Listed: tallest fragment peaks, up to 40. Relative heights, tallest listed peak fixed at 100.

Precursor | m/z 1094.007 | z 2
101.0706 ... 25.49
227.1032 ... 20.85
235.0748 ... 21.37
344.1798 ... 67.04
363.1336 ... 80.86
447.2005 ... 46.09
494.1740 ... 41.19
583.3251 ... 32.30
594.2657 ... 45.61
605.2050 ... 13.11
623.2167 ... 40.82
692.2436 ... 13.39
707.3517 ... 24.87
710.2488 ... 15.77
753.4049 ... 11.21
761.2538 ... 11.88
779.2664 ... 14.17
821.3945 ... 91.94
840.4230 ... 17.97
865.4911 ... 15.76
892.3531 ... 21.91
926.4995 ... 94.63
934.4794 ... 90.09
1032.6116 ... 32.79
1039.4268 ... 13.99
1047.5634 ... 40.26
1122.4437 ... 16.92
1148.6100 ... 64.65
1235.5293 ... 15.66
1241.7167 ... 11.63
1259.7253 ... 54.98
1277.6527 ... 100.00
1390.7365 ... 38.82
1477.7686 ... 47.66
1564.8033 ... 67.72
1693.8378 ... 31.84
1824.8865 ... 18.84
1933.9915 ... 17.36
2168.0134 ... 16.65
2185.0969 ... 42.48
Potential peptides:
* M(ox)SQMESSIETIINIFHQY (prob. 0.99)
Molecular formula: C95H147N23O32S2; Theoretical neutral mass: 2186.0024 Da; Share of listed intensity explained: 74%; Cleavages seen: 14 of 17; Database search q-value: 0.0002; Precursor neutral mass: 2185.999 Da; Cleavage: one end was not made by the enzyme; Order taken from the database: M1-S2, H16-Y18
Interpreted peaks: 1277.65 (y10); 821.39 (y6); 934.48 (y7); 363.13 (b3); 1564.80 (y13); 344.18 (internal IET); 1148.61 (y9); 1477.77 (y12); 447.20 (y3); 594.27 (y4); 494.17 (b4); 623.22 (b5); 1047.56 (y8); 1390.74 (y11); 1693.84 (y14); 101.07 (imm Q); 707.35 (y5); 892.35 (b8-H2O); 235.07 (b2); 1824.89 (y15); 1122.44 (b10-H2O); 710.25 (b6); 1235.53 (b11-H2O); 779.27 (b7-H2O); 692.24 (b6-H2O); 605.21 (b5-H2O)

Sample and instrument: Digestion of the proteins employed trypsin.